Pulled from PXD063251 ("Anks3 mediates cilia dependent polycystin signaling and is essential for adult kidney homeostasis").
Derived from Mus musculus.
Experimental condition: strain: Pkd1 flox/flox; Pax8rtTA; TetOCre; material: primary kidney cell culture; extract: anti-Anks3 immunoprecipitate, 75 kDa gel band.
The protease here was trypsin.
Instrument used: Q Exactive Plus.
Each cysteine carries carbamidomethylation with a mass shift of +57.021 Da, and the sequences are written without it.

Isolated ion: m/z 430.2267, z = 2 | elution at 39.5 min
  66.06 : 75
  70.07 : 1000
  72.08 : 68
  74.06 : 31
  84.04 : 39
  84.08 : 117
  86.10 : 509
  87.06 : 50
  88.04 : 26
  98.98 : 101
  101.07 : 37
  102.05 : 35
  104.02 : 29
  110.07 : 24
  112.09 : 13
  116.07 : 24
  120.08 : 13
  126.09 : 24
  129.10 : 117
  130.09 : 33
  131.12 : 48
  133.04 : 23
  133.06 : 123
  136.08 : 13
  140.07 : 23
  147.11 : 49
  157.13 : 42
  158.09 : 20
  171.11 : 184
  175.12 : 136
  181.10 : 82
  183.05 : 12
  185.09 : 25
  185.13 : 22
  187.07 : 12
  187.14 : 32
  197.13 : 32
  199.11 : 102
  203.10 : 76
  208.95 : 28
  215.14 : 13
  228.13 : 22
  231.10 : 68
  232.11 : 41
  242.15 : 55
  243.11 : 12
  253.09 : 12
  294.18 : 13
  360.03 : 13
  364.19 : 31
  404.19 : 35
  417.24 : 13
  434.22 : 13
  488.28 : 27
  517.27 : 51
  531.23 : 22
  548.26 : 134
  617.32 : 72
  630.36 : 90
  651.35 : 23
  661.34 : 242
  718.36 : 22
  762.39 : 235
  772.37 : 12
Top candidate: PTLNQMR (prob. 99%)
Mods: none
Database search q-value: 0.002
Protein match: Epsin-3 (Epn3, Q91W69)
Protein positions: 546-552
Species: Mus musculus
Neutral mass: 858.439 Da
Marked peaks:
70.07  immonium P
86.10  immonium L/I
661.34  y5
762.39  y6
171.11  a2
175.12  y1
548.26  y4
199.11  b2
181.10  b2-H2O
87.06  immonium N
84.04  immonium Q-NH3
101.07  immonium Q
187.14  internal TL-CO
197.13  internal TL-H2O
74.06  immonium T
228.13  internal LN
531.23  y4-NH3
158.09  y1-NH3
434.22  y3
215.14  internal TL
112.09  immonium R-NH3
294.18  b3-H2O
243.11  internal NQ